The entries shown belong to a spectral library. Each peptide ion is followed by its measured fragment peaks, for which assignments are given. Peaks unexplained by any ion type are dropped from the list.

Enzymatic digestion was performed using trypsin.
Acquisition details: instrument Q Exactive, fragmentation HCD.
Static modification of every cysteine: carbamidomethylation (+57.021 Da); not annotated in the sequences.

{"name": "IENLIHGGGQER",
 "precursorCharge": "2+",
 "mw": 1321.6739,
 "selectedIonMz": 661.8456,
 "peaks": [[158.09,8,"y1-NH3"],[175.12,36,"y1"],[200.14,12,"NL-CO internal"],[215.14,25,"a2"],[228.14,17,"NL internal"],[243.13,29,"b2"],[244.09,6,"EN internal"],[341.22,7,"NLI internal"],[357.18,66,"b3"],[370.68,22,"y7²⁺"],[442.27,14,"a4"],[470.27,26,"b4"],[546.27,10,"y5"],[586.26,8,"y6-NH3"],[603.28,58,"y6"],[605.30,9,"y11²⁺"],[740.34,100,"y7"],[853.43,35,"y8"],[1080.56,14,"y10"]]}
Match confidence: very strong

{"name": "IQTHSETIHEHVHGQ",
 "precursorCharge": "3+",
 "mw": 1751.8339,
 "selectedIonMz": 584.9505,
 "peaks": [[129.07,20,"y1-H2O"],[130.05,34,"y1-NH3"],[186.09,30,"y2-H2O"],[187.07,57,"y2-NH3"],[204.10,40,"y2"],[225.12,14,"b2-NH3"],[242.15,69,"b2"],[325.19,12,"b3-H2O"],[341.16,100,"y3"],[343.20,25,"b3"],[440.22,22,"y4"],[577.28,43,"y5"],[697.31,14,"y12-NH3²⁺"],[706.34,16,"y6"],[779.36,16,"b7-H2O"],[843.38,16,"y7"],[1273.59,18,"y11"]]}
Match confidence: very strong

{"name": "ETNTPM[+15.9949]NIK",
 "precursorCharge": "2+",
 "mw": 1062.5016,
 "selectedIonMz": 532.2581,
 "peaks": [[129.10,58,"y1-H2O"],[130.09,39,"y1-NH3"],[147.11,62,"y1"],[203.10,17,"a2"],[213.09,26,"b2-H2O"],[231.10,8,"b2"],[242.19,3,"y2-H2O"],[260.20,22,"y2"],[277.67,4,"y5-CH4SO²⁺"],[309.67,10,"y5²⁺"],[327.13,16,"b3-H2O"],[357.21,4,"y3-NH3"],[359.14,21,"PM[+15.9949]N internal"],[374.24,24,"y3"],[408.70,6,"y7-NH3²⁺"],[428.18,12,"b4-H2O"],[457.28,10,"y4-CH4SO"],[472.22,18,"PM[+15.9949]NI internal"],[521.28,12,"y4"],[554.33,78,"y5-CH4SO"],[618.33,100,"y5"],[655.38,11,"y6-CH4SO"],[701.37,4,"y6-H2O"],[719.38,12,"y6"],[769.42,13,"y7-CH4SO"],[833.41,12,"y7"]]}
Match confidence: very strong

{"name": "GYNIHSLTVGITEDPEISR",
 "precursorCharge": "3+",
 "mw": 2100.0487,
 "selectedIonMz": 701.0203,
 "peaks": [[136.08,80,"Imm-Y"],[143.12,10,"GI-CO internal"],[171.11,5,"GI internal"],[173.13,6,"SL-CO internal"],[175.12,12,"y1"],[183.11,3,"SL-H2O internal"],[187.14,8,"LT-CO internal"],[193.10,7,"a2"],[197.13,3,"LT-H2O internal"],[199.11,4,"PE-CO internal"],[201.12,5,"SL internal"],[203.10,6,"TE-CO internal"],[213.09,4,"DP internal"],[215.14,6,"LT internal"],[221.09,3,"b2"],[225.10,3,"HS internal"],[227.10,7,"PE internal"],[231.10,7,"TE internal"],[250.12,7,"YN-CO internal"],[254.15,9,"GIT-H2O internal"],[262.15,5,"y2"],[272.16,6,"GIT internal"],[278.11,79,"YN internal"],[301.17,7,"y5²⁺"],[335.14,4,"b3"],[346.12,6,"TED internal"],[375.24,8,"y3"],[448.22,2,"b4"],[504.28,4,"y4"],[584.31,4,"y5-NH3"],[585.28,8,"b5"],[601.33,100,"y5"],[672.31,6,"b6"],[716.36,16,"y6"],[767.38,4,"b7-H2O"],[785.39,5,"b7"],[845.39,9,"y7"],[868.43,7,"b8-H2O"],[886.44,4,"b8"],[946.45,23,"y8"],[967.50,4,"b9-H2O"],[985.52,3,"b9"],[1024.52,5,"b10-H2O"],[1042.53,19,"b10"],[1116.55,6,"y10"],[1155.62,3,"b11"]]}
Match confidence: very strong

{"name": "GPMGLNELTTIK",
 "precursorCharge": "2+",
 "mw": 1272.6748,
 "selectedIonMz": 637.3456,
 "peaks": [[127.09,100,"a2"],[129.10,30,"y1-H2O"],[130.09,24,"y1-NH3"],[147.11,40,"y1"],[155.08,86,"b2"],[258.13,5,"a3"],[260.20,20,"y2"],[268.11,18,"b3-H2O"],[286.12,10,"b3"],[339.17,9,"LNE-H2O internal"],[343.14,8,"b4"],[357.18,14,"LNE internal"],[361.24,18,"y3"],[414.20,6,"GLNE internal"],[428.23,15,"a5"],[456.23,5,"b5"],[462.29,26,"y4"],[575.38,16,"y5"],[704.42,12,"y6"],[801.44,5,"y7-NH3"],[818.46,23,"y7"],[931.55,15,"y8"],[988.57,49,"y9"],[1119.61,27,"y10"]]}
Match confidence: very strong

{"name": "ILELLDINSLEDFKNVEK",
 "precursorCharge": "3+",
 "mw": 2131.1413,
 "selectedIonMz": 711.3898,
 "peaks": [[120.08,9,"Imm-F"],[129.10,14,"y1-H2O"],[130.09,8,"y1-NH3"],[147.11,11,"y1"],[173.13,3,"SL-CO internal"],[183.11,5,"SL-H2O internal"],[186.12,3,"NV-CO internal"],[199.18,100,"a2"],[201.12,22,"SL internal"],[202.08,4,"NS internal"],[214.12,3,"NV internal"],[215.14,48,"LE-CO internal"],[225.12,6,"LE-H2O internal"],[227.18,56,"b2"],[228.14,5,"IN internal"],[229.12,19,"LD internal"],[243.13,48,"LE internal"],[245.08,2,"ED internal"],[258.15,10,"y2-H2O"],[276.15,8,"y2"],[297.16,4,"INS-H2O internal"],[315.17,6,"INS internal"],[328.22,2,"a3"],[338.21,10,"b3-H2O"],[342.20,21,"LLD internal"],[343.16,6,"DIN internal"],[356.22,33,"b3"],[358.16,4,"LED internal"],[375.23,4,"y3"],[430.19,4,"DINS internal"],[441.31,3,"a4"],[469.30,5,"b4"],[471.25,16,"ELLD internal"],[489.27,16,"y4"],[600.34,2,"y5-NH3"],[617.36,8,"y5"],[661.84,5,"y11²⁺"],[718.38,2,"y12²⁺"],[718.88,3,"y12²⁺ M+1"],[764.43,13,"y6"],[775.89,4,"y13²⁺"],[832.44,3,"y14²⁺"],[879.46,12,"y7"],[888.98,4,"y15²⁺"],[953.50,2,"y16²⁺"],[1008.50,18,"y8"],[1121.59,11,"y9"],[1208.62,14,"y10"],[1304.66,2,"y11-H2O"],[1305.65,5,"y11-NH3"],[1322.67,19,"y11"],[1435.75,3,"y12"]]}
Match confidence: very strong